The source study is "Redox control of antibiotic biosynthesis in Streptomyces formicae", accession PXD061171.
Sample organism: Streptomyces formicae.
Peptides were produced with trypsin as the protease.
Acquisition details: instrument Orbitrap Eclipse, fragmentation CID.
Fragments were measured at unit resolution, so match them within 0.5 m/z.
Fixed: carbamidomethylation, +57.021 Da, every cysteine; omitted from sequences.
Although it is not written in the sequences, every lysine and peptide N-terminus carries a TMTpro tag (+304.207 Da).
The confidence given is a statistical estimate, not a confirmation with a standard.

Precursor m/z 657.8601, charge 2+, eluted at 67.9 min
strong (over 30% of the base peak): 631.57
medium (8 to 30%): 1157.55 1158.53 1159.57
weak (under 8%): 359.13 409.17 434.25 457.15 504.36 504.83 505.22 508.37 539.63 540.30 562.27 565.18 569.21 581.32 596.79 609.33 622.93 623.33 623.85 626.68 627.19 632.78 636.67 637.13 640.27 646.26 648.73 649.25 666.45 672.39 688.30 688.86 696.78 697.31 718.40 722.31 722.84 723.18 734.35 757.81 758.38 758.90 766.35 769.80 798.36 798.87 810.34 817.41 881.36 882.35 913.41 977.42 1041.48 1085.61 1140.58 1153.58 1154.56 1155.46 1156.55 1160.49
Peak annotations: y6 734.35, y7 +F 881.36, b1 +E 434.25, b2 +F 581.32, b4 +AN 766.35, b5 +F 913.41, b6 +Q 1041.48, b7 +V 1140.58, y5-NH3 646.26, y7 iso1 882.35
Candidate peptides:
#1 EFANFQVR [high]
Bond coverage: 6 of 7
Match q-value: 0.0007
Source protein: Uncharacterized protein (KY5_5092c, A0A291QE77)
Species: Streptomyces formicae
Observed mass: 1313.706 Da